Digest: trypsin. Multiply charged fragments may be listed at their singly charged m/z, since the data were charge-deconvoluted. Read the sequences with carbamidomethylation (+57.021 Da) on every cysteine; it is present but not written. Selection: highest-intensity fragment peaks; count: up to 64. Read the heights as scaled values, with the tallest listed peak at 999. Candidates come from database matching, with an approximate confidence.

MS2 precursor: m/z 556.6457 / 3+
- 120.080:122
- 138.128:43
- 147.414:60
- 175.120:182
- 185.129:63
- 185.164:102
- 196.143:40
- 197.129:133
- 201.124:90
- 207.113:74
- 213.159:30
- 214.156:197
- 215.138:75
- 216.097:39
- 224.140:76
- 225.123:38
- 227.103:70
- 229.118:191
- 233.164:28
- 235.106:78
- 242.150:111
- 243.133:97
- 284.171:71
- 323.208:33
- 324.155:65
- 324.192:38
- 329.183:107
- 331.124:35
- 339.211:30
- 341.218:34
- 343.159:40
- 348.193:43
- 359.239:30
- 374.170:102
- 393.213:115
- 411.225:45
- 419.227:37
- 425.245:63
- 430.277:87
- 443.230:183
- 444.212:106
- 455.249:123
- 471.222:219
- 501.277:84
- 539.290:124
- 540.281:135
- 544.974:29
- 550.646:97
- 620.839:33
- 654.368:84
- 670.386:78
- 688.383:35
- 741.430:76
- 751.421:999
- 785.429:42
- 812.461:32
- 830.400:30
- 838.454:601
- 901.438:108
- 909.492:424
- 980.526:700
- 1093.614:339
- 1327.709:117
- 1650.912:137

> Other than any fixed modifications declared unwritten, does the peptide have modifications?
Negative.

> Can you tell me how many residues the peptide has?
Length: 16 residues.

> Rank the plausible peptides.
QLVSFLAASPSHALAR
P(correct): 0.99

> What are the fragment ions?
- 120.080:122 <imm. F>
- 138.128:43 <none>
- 147.414:60 <none>
- 175.120:182 <y1>
- 185.129:63 <int LA>
- 185.164:102 <int LV-CO>
- 196.143:40 <none>
- 197.129:133 <none>
- 201.124:90 <none>
- 207.113:74 <int SF-CO>
- 213.159:30 <int LV>
- 214.156:197 <a2>
- 215.138:75 <none>
- 216.097:39 <none>
- 224.140:76 <b2-H2O>
- 225.123:38 <b2-NH3>
- 227.103:70 <none>
- 229.118:191 <none>
- 233.164:28 <none>
- 235.106:78 <int SF>
- 242.150:111 <b2>
- 243.133:97 <none>
- 284.171:71 <y5(2+)>
- 323.208:33 <b3-H2O>
- 324.155:65 <none>
- 324.192:38 <b3-NH3>
- 329.183:107 <none>
- 331.124:35 <none>
- 339.211:30 <none>
- 341.218:34 <b3>
- 343.159:40 <int ASPS>
- 348.193:43 <int SFL>
- 359.239:30 <y3>
- 374.170:102 <none>
- 393.213:115 <none>
- 411.225:45 <b4-NH3>
- 419.227:37 <int SFLA>
- 425.245:63 <none>
- 430.277:87 <y4>
- 443.230:183 <none>
- 444.212:106 <none>
- 455.249:123 <y9(2+)>
- 471.222:219 <none>
- 501.277:84 <none>
- 539.290:124 <none>
- 540.281:135 <none>
- 544.974:29 <none>
- 550.646:97 <p-H2O(3+)>
- 620.839:33 <y12(2+)>
- 654.368:84 <y6>
- 670.386:78 <b6-H2O>
- 688.383:35 <none>
- 741.430:76 <b7-H2O>
- 751.421:999 <y7>
- 785.429:42 <none>
- 812.461:32 <b8-H2O>
- 830.400:30 <none>
- 838.454:601 <y8>
- 901.438:108 <none>
- 909.492:424 <y9>
- 980.526:700 <y10>
- 1093.614:339 <y11>
- 1327.709:117 <y13>
- 1650.912:137 <none>